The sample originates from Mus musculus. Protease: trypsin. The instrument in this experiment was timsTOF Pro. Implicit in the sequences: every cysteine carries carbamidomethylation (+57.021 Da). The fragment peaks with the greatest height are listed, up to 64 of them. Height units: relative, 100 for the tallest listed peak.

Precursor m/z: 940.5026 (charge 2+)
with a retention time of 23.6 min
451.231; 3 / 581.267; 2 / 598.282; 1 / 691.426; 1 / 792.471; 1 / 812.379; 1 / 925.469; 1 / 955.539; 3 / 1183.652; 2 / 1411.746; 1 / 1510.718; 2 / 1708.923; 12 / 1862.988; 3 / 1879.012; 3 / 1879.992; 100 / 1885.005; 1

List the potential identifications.
1. GNPTVEVDLYTAKGLFR	secure

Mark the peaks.
y6+ 691.426, y7+ 792.471, y8+ 955.539, y10+ 1183.652, y12+ 1411.746, y15+ 1708.923, b6+ 598.282, b8+ 812.379, b9+ 925.469, b5-H2O+ 451.231, b6-NH3+ 581.267, precursor+ 1879.992